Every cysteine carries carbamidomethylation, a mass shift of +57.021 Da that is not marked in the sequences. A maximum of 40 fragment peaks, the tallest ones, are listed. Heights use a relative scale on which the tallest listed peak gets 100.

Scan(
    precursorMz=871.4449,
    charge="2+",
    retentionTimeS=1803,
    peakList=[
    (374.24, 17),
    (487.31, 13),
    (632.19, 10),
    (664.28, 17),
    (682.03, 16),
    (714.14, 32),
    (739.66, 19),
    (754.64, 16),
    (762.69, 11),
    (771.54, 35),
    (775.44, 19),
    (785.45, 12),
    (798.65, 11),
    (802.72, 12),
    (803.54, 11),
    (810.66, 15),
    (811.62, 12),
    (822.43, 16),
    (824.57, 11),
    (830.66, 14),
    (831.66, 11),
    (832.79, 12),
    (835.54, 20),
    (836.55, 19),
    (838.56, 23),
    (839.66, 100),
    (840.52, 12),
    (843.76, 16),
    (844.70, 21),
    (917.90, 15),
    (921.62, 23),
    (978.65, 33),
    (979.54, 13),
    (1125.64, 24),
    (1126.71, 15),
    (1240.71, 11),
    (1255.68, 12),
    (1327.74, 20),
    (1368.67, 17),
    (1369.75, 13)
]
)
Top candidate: TVDVSDM(+15.99)GPSHIINIK (99%)
PTMs: oxidation on M7
Formula: C74H124N20O26S
Calculated mass: 1740.8716 Da
Backbone bonds with an ion: 11 of 15
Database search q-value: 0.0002
Source protein: DNA-directed RNA polymerase III subunit RPC4 (POLR3D, P05423)
Residues: 126-141
Protein's organism: Homo sapiens
Precursor neutral mass: 1740.875 Da
Stretches of unproven order: T1-V2, S10-I12, N14-I15
Explained peaks: y14++ 771.54, y9 978.65, y13++ 714.14, y10 1125.64, y8 921.62, y12 1327.74, y3 374.24, b13 1368.67, y12++ 664.28, y10 isotope 1126.71, y4 487.31, b13 isotope 1369.75, y9 isotope 979.54, b12 1255.68, y7 824.57, b15++ 798.65, y11 1240.71

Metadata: The biological source of the sample is Homo sapiens. Recorded for this sample: strain: HEK293 Flp-In T-REx; material: cells; genotype: tetracycline-inducible BirA*-glucocorticoid receptor (wild type GR); treatment: vehicle (ethanol); time: 2 h; temperature: 37 °C (no heat shock); extract: SUMO2/3 immunoprecipitation. Digestion protease: trypsin. Tandem mass spectra were obtained on LTQ Orbitrap Elite by means of CID fragmentation. Fragment m/z values are accurate only to about 0.5.